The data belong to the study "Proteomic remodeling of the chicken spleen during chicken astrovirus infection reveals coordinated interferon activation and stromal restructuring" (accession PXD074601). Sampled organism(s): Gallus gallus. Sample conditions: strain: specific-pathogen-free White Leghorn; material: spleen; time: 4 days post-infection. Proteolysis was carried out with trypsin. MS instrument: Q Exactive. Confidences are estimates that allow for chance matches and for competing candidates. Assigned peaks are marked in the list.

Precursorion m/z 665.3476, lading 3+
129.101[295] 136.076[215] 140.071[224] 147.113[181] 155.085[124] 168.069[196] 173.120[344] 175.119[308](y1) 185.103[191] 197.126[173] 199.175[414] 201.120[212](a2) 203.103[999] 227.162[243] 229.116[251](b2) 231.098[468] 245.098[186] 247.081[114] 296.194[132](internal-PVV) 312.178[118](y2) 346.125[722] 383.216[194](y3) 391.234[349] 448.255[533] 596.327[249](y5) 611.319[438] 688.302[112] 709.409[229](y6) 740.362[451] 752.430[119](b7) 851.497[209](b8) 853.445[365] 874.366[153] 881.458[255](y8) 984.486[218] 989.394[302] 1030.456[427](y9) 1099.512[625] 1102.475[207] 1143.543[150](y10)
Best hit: LDAQKPVVLC[+45.9877]GDLNVAHR, confident, 99%
PTMs: methylthio (MMTS) blocking on C10
Share of listed intensity explained: 24%
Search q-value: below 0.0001
Protein: exodeoxyribonuclease III (chApex1, B3Y932)
Residues: 182-199
Species: Gallus gallus
Neutral mass: 1993.021 Da